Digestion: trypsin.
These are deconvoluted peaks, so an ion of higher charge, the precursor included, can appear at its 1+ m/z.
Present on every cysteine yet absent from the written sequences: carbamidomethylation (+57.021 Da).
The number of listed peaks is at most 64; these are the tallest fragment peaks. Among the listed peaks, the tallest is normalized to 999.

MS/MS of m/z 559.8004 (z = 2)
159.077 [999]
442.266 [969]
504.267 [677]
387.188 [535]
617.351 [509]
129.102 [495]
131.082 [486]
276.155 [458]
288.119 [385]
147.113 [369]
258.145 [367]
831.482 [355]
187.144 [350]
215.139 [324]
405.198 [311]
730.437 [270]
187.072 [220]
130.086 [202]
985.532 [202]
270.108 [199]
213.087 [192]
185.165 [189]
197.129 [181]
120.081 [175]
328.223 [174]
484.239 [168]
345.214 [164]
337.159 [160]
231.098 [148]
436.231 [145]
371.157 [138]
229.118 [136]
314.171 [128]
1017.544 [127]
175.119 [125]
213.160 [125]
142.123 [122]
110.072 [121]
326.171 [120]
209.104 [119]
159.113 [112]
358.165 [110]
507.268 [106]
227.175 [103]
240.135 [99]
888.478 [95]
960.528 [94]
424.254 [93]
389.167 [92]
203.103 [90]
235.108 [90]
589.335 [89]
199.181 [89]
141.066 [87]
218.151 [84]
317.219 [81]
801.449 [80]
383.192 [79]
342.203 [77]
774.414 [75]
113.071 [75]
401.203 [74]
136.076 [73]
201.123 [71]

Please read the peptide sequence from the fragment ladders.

With a charge of 2+, the precursor at m/z 559.8004 amounts to 1117.586 Da as a neutral molecule.

y ladder (C-terminus first), start = water + proton (19.018):
y1 147.113: +128.095 = K
y2 276.155: +129.042 = E
y3 405.198: +129.043 = E
y4 504.267: +99.069 = V
y5 617.351: +113.084 = L/I
y6 730.437: +113.086 = L/I
y7 831.482: +101.045 = T
y8 960.528: +129.046 = E
y9 1017.544: +57.016 = G
Going from the last y ion to the whole peptide (MH+): 101.05 = T

b ladder, starting at 1.007 for a proton, read from the N-terminus:
b2 159.077: +158.070 = a gap, perhaps A + S, or G + T
b3 288.119: +129.042 = E
b4 389.167: +101.048 = T

The peptide matched here is TGETLIVEEK; its mass is calculated as 1117.587 Da. The steps do not tell L from I, so the letters chosen there are not shown by the ladders.

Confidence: firm, 99%
Ions assigned:
- y1, 147.113
- y2, 276.155
- y3, 405.198
- y4, 504.267
- y5, 617.351
- y6, 730.437
- y7, 831.482
- y8, 960.528
- y9, 1017.544
- b2, 159.077
- b3, 288.119
- b4, 389.167
- y1-18, 129.102
- y1-17, 130.086
- y2-18, 258.145
- y3-18, 387.188
- b2-18, 141.066
- b3-18, 270.108
- b4-18, 371.157
- b5-18, 484.239
- a2, 131.082
- int IV-28, 185.165
- int GE, 187.072
- int TL-28, 187.144
- int TL-18, 197.129
- int LI-28, 199.181
- int VE-28, 201.123
- int ET-28, 203.103
- int ET-18, 213.087
- int IV, 213.160
- int TL, 215.139
- int LI, 227.175
- int VE, 229.118
- int ET, 231.098
- int TLI, 328.223
- int IVE, 342.203
- int GETL, 401.203